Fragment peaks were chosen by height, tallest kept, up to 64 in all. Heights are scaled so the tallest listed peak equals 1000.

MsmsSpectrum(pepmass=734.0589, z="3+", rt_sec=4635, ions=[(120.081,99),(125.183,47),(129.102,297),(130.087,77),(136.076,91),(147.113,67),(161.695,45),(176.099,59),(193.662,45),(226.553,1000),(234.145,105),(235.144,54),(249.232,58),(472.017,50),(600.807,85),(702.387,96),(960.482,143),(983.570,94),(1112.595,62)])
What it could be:
* VLFRADEEKEYLNVFISK (confidence 90%)
PTMs: none
Theoretical neutral mass: 2199.1576 Da
Error: -1.2 ppm
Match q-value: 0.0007
Order not shown by the fragments: V1-D6, Y11-I16
Peak annotations:
120.081,F immonium
129.102,y1-H2O+
130.087,y1-NH3+
136.076,Y immonium
147.113,y1+
234.145,y2+
600.807,b10-NH3++
702.387,b6+
960.482,b8+
983.570,y8+
1112.595,y9+

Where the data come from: The sample was sourced from Fervidobacterium changbaicum. Sample conditions: strain: CBS-1; genome: CP026721. Protease used: trypsin. Instrument for these spectra: Orbitrap Exploris 480.